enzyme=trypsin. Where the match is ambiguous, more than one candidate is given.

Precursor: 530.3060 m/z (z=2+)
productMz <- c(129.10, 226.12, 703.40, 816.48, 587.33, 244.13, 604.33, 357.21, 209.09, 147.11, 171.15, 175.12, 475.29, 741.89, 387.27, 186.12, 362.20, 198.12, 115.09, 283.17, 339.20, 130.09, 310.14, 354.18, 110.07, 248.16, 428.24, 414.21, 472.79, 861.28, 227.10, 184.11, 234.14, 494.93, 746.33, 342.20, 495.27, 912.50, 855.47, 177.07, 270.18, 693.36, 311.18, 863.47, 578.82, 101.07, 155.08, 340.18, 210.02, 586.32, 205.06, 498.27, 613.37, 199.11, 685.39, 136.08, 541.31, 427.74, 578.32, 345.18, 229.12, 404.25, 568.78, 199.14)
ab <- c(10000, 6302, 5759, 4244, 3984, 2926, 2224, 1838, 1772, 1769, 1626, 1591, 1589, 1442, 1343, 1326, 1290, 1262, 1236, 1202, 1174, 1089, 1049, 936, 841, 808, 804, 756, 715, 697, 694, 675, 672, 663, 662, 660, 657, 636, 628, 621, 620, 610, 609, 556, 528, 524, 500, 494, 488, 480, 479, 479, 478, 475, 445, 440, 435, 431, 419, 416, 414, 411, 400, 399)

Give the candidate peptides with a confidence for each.
DKIVELNTK
Estimated confidence: almost certain

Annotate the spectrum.
y1 +K 147.11, y2 +T 248.16, y3 +N 362.20, y4 +L 475.29, y5 +E 604.33, y6 +V 703.40, y7 +I 816.48, y8^2 +K 472.79, b2 +DK 244.13, b3 +I 357.21, y1-H2O 129.10, y1-NH3 130.09, y3-NH3 345.18, y5-H2O 586.32, y6-H2O 685.39, b2-H2O 226.12, b2-NH3 227.10, b3-H2O 339.20, b3-NH3 340.18, int. VE 229.12, int. IVE 342.20

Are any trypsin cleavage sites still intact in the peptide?
Missed after K2; count 1.

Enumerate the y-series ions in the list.
y1, y2, y3, y4, y5, y6, y7 and y8.